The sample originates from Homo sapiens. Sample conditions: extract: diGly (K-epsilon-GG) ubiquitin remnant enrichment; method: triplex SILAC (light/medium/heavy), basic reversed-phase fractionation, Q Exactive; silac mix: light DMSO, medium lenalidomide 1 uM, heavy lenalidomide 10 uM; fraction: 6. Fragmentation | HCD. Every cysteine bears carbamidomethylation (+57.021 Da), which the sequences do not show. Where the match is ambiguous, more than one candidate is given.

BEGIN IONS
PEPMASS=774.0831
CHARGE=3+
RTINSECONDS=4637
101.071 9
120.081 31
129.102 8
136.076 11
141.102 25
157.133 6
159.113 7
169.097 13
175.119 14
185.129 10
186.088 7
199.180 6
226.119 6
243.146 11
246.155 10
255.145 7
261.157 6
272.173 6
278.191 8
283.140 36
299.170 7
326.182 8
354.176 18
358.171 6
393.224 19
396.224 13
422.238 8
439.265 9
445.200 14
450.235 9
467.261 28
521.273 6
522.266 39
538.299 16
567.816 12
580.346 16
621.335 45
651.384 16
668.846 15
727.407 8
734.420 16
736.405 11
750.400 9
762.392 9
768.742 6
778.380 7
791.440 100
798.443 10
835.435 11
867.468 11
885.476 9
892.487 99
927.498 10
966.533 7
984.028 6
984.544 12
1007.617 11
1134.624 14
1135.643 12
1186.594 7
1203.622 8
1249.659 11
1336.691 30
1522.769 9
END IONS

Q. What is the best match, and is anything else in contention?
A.
1. APGQLALFSVSDKTGLVEFARN, 95%

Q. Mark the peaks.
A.
1134.624 y10
567.816 y10++
1249.659 y11
1336.691 y12
668.846 y12++
1522.769 y14
835.435 y15++
927.498 y17++
984.028 y18++
750.400 y21+++
169.097 b2
226.119 b3
354.176 b4
467.261 b5
538.299 b6
651.384 b7
798.443 b8
885.476 b9
984.544 b10
1186.594 b12
450.235 b5-NH3
521.273 b6-NH3
867.468 b9-H2O
966.533 b10-H2O
141.102 a2
326.182 a4
439.265 a5
283.140 int(PGQ)
299.170 int(GQL)
396.224 int(PGQL)
580.346 int(PGQLAL)
101.071 imm. Q
120.081 imm. F